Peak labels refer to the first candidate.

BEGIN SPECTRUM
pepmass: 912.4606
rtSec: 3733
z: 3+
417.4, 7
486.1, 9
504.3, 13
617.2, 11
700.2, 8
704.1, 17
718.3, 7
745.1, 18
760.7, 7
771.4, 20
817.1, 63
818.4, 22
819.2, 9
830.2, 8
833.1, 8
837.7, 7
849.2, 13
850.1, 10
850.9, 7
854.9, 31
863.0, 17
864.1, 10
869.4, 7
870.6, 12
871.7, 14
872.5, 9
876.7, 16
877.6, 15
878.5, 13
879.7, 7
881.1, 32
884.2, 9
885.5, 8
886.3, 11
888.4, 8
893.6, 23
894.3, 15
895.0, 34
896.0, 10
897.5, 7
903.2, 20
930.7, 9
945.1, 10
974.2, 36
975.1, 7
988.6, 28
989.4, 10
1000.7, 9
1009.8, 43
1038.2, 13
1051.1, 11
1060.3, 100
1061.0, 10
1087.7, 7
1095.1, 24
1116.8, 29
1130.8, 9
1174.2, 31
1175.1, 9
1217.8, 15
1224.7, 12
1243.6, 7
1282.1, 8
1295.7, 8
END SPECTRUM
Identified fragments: 417.4 y7++, 1243.6 y11, 704.1 y12++ +Y, 881.1 y15++ +KPE, 930.7 y16++ +V, 974.2 y17++ +S, 1009.8 y18++ +A, 1060.3 y19++ +T, 1116.8 y20++ +I, 1174.2 y21++ +D, 1224.7 y22++ +T, 1282.1 y23++ +N, 854.9 y23+++, 504.3 b4, 617.2 b5 +I, 718.3 b6 +T, 830.2 b22+++, 700.2 b6-H2O, 771.4 b7-H2O, 885.5 b16-H2O++, 817.1 y14++ or y22+++
Suggested sequence: (+42.01)-MNTDITASVKPEYPVVDRNPAFTK
P(correct): 99%
Calculated monoisotopic mass: 2734.3636 Da; Precursor error: -1.3 ppm; Share of listed intensity explained: 48%; Cleavages seen: 13 of 23; Observed mass: 2734.360 Da

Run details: Digestion of the proteins employed trypsin. Peptides were fragmented with CID. MS2 resolution: low (0.5 m/z tolerance).